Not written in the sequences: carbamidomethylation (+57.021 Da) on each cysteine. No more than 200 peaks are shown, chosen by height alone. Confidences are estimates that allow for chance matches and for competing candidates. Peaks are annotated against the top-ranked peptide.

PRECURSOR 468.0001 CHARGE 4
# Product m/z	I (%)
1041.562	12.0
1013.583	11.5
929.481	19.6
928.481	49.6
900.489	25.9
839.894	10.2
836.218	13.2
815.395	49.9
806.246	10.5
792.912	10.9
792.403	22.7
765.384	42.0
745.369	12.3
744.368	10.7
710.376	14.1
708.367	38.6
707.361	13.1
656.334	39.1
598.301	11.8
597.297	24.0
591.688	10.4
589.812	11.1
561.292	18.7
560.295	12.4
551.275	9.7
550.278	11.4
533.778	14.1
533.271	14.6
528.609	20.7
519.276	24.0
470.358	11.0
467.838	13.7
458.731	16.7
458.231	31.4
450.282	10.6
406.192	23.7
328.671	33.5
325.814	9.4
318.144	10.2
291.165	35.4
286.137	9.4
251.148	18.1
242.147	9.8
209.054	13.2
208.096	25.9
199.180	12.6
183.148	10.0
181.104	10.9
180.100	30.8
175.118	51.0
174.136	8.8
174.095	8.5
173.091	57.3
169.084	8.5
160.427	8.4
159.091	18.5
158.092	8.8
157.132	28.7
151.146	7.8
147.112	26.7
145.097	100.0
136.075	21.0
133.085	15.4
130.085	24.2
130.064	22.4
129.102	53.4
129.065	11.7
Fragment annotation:
y1+ +K	147.112
y3+ +GS	291.165
y4+ +D	406.192
y5+ +L	519.276
y6+ +H	656.334
y6++	328.671
y14++	792.403
y14+++	528.609
b2+ +TA	173.091
y1-H2O+	129.102
y1-NH3+	130.085
a2+	145.097
int(LDG)	286.137
int(PLRDD)	597.297
int(PLRDDF)	744.368
b2+ iso1	174.095
int(PLRDD) iso1	598.301
y14++ iso1	792.912
Interpretation: TALPLRDDFAIHLDGSK
Confidence in the match: 90%
Modifications: none
Molecular formula: C83H133N23O26
Calculated mass: 1867.9792 Da
Mass error: -4.2 ppm
Intensity explained: 38%
Bond coverage: 7 of 16
Measured neutral mass: 1867.971 Da
Residues the ladder does not order: T1-A2, P4-I11, G15-S16

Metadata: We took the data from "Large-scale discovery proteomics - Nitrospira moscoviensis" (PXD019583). The biological material was derived from Nitrospira moscoviensis. Recorded for this sample: run type: fraction series; strain: M-1; genome: NZ_CP011801.1; material: cells; medium: NOB mineral salts medium with nitrite; setting: membrane bioreactor, steady state; extract: soluble protein fraction, high pH reversed-phase fractionated; fraction: high pH fraction 6. Proteins were digested with trypsin. The experiment used Q Exactive as its mass spectrometer.